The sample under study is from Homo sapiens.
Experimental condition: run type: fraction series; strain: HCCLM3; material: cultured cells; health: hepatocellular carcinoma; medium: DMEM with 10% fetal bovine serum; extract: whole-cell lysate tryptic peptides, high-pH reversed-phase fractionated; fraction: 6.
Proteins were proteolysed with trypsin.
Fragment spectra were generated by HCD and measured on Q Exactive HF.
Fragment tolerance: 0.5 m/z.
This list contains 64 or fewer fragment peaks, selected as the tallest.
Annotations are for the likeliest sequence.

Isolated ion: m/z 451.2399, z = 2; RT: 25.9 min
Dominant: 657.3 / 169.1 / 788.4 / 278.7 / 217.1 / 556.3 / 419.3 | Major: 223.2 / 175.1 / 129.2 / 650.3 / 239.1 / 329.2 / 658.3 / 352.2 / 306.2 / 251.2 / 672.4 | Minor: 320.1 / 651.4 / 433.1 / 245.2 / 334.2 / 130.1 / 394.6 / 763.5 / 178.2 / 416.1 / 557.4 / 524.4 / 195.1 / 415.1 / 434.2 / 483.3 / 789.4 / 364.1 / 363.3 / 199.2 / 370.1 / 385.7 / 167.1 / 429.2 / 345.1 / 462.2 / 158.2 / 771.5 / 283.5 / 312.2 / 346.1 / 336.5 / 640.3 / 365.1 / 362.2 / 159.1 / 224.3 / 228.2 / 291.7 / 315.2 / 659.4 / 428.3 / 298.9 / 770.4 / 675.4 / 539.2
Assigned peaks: 175.1 (y1), 306.2 (y2), 419.3 (y3), 556.3 (y4), 278.7 (y4^2), 657.3 (y5), 788.4 (y6), 245.2 (b2), 483.3 (b4), 158.2 (y1-NH3), 640.3 (y5-NH3), 770.4 (y6-H2O), 217.1 (a2), 557.4 (y4+i), 658.3 (y5+i), 789.4 (y6+i)
Peptide: IMTHLMR
Chance of being right: 0.99
Formula: C38H68N12O9S2
Share of listed intensity explained: 43%
Cleavages seen: 6 of 6
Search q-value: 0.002
Protein match: Mitogen-activated protein kinase kinase kinase 7 (MAP3K7, O43318)
Protein positions: 283-289
Order taken from the database: none